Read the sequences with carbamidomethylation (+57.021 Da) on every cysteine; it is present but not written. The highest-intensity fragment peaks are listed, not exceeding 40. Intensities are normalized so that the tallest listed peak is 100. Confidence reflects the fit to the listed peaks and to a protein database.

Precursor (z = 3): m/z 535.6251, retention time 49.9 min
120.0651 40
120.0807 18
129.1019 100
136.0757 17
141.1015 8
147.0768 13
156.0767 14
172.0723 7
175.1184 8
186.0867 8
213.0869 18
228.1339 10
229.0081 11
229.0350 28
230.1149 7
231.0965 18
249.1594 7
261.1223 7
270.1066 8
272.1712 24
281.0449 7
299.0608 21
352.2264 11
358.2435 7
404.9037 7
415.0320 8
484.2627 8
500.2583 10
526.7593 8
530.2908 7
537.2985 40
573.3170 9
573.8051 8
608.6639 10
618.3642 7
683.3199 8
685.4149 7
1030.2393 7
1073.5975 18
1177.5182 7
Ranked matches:
1) KTKPYIQVDIGGGQT (90%)
Modifications: none
Molecular formula: C71H117N19O23
Cleavages seen: 4 of 14
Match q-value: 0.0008
Protein match: Endoplasmic reticulum chaperone BiP (HSPA5, P11021)
Position in protein: 123-137
Organism: Homo sapiens
Matched peaks:
120.0651 40 y1
120.0807 18 n/a
129.1019 100 n/a
136.0757 17 Imm-Y
141.1015 8 n/a
147.0768 13 n/a
156.0767 14 n/a
172.0723 7 int(GGG)
175.1184 8 n/a
186.0867 8 n/a
213.0869 18 n/a
228.1339 10 int(IGG)
229.0081 11 n/a
229.0350 28 n/a
230.1149 7 y2-H2O
231.0965 18 y2-NH3
249.1594 7 n/a
261.1223 7 n/a
270.1066 8 n/a
272.1712 24 n/a
281.0449 7 n/a
299.0608 21 n/a
352.2264 11 n/a
358.2435 7 b3
404.9037 7 n/a
415.0320 8 n/a
484.2627 8 n/a
500.2583 10 n/a
526.7593 8 n/a
530.2908 7 n/a
537.2985 40 b9²⁺
573.3170 9 n/a
573.8051 8 n/a
608.6639 10 n/a
618.3642 7 b5
683.3199 8 n/a
685.4149 7 n/a
1030.2393 7 n/a
1073.5975 18 b9
1177.5182 7 n/a

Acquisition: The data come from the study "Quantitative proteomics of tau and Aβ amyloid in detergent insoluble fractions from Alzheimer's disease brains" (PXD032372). Source species: Homo sapiens. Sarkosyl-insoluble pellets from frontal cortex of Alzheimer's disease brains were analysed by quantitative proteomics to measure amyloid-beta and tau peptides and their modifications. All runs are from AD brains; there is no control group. Sample conditions: material: frontal cortex; clinical group: Alzheimer's disease. Protease for the digest: Lys-N. Note that the data were acquired on Orbitrap Eclipse with HCD fragmentation.